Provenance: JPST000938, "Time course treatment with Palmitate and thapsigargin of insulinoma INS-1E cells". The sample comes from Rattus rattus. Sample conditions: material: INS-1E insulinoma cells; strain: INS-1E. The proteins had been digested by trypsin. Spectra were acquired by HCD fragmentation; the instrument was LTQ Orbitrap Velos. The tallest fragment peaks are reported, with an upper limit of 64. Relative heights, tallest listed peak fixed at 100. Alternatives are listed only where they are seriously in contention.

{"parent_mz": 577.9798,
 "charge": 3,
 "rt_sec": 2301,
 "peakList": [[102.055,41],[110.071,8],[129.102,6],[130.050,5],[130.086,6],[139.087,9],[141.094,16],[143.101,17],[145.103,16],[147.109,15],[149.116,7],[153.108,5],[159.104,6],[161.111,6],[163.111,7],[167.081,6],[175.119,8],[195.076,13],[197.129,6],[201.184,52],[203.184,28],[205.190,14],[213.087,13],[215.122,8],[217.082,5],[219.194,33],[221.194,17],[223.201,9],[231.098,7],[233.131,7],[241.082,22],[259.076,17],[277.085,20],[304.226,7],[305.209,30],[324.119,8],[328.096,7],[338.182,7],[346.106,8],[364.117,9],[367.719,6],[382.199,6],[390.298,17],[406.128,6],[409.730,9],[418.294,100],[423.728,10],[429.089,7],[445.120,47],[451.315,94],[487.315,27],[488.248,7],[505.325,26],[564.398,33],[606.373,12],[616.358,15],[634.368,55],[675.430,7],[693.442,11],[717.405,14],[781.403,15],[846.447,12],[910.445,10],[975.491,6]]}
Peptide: [iTRAQ8plex]-ISEM[Oxidation]EEELK[iTRAQ8plex]
ID confidence: almost certain, 99%
PTMs: an iTRAQ 8-plex tag on the N-terminus, oxidation on M4 and an iTRAQ 8-plex tag on K9
Molecular formula: C60[13C]14H126N16[15N]2O26S
Theoretical neutral mass: 1730.9222 Da
Mass error: -2.7 ppm
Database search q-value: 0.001
Source protein: Protein phosphatase 1 regulatory subunit 12A (Ppp1r12a, Q10728)
Neutral mass: 1730.918 Da
Annotated peaks: 102.06 is imm E, 305.21 is intact tag, 346.11 is internal SEM[Oxidation]-H2O, 364.12 is internal SEM[Oxidation], 390.30 is a1, 406.13 is internal EM[Oxidation]E, 418.29 is b1, 451.32 is y1, 487.32 is b2-H2O, 505.33 is b2, 564.40 is y2, 606.37 is a3, 616.36 is b3-H2O, 634.37 is b3, 675.43 is y3-H2O, 693.44 is y3, 717.41 is b4-CH4SO, 781.40 is b4, 846.45 is b5-CH4SO, 910.45 is b5, 975.49 is b6-CH4SO